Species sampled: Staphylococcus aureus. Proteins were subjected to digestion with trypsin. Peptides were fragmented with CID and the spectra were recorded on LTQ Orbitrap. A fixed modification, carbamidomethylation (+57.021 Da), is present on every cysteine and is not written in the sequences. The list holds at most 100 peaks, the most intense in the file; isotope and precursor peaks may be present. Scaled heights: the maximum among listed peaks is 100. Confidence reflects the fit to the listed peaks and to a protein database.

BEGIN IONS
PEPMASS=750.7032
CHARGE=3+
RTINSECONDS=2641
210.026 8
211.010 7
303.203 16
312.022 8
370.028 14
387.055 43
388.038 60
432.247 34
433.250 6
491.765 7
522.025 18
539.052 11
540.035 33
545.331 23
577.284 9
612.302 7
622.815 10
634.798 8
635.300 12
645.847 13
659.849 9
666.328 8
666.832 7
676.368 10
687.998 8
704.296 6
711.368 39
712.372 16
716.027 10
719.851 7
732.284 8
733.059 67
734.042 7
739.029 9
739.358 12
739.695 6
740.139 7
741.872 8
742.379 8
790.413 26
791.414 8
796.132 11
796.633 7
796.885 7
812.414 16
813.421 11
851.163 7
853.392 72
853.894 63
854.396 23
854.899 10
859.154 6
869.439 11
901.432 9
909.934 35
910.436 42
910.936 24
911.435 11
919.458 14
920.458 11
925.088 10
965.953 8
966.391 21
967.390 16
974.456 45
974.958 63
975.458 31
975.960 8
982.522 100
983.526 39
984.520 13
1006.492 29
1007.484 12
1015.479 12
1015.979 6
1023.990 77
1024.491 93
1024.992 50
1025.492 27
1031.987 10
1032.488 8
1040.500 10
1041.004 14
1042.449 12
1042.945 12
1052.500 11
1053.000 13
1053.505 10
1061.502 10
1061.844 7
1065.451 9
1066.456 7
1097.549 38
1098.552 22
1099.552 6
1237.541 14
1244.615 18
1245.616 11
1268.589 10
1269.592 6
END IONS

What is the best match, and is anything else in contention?
AVGPTGEVTGIDFSENMLEVGK, 99%

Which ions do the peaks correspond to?
303.203,y(3)
432.247,y(4)
545.331,y(5)
676.368,y(6)
790.413,y(7)
919.458,y(8)
1006.492,y(9)
577.284,y(10)++
1268.589,y(11)
634.798,y(11)++
719.851,y(13)++
1040.500,y(20)++
612.302,b(7)
711.368,b(8)
812.414,b(9)
869.439,b(10)
982.522,b(11)
1097.549,b(12)
1244.615,b(13)
1031.987,y(20)-NH3++
433.250,y(4) iso1
635.300,y(11)++ iso1
712.372,b(8) iso1
791.414,y(7) iso1
813.421,b(9) iso1
920.458,y(8) iso1
983.526,b(11) iso1
984.520,b(11) iso2
1032.488,y(20)-NH3++ iso1
1041.004,y(20)++ iso1
1098.552,b(12) iso1
1099.552,b(12) iso2
1245.616,b(13) iso1
1269.592,y(11) iso1

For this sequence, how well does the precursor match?
The deviation from the calculated m/z of 750.7035 is -0.4 ppm.